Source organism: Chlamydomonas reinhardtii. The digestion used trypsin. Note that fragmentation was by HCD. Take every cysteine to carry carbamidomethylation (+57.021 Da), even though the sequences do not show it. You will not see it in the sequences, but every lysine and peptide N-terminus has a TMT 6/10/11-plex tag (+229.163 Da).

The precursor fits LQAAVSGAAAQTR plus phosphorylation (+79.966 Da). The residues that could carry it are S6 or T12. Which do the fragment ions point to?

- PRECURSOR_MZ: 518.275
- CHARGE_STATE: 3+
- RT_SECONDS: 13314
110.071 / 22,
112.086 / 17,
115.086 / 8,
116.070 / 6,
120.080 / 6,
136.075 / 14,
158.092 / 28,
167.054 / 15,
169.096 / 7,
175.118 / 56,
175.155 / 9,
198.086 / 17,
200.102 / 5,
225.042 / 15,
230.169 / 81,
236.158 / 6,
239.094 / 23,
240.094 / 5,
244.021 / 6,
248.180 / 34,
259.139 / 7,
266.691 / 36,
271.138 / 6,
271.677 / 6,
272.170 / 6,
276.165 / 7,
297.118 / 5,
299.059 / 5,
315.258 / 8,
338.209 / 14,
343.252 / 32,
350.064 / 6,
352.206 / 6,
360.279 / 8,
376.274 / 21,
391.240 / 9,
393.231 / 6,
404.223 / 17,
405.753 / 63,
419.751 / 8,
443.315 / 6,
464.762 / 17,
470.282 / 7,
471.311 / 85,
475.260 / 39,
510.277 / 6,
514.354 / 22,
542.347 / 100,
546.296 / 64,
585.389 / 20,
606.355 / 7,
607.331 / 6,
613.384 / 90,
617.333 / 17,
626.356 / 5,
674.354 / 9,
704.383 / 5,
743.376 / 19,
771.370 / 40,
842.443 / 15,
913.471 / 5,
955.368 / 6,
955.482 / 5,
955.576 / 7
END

ion(s): y4 at 475.260, y5 at 546.296 and y6 at 617.333 | fits: S6 | does not fit: T12. Assigned site S6: LQAAVS(+79.97)GAAAQTR.

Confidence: 99%
Ion assignments:
112.086 → imm. R-NH3
158.092 → y1-NH3
175.118 → y1
200.102 → internal-QA
230.169 → whole tag
259.139 → y2-NH3
271.138 → internal-QAA
276.165 → y2
315.258 → a1
343.252 → b1
404.223 → y3
443.315 → a2
471.311 → b2
475.260 → y4
514.354 → a3
542.347 → b3
546.296 → y5
585.389 → a4
613.384 → b4
617.333 → y6
674.354 → y7
743.376 → y8-H3PO4
842.443 → y9-H3PO4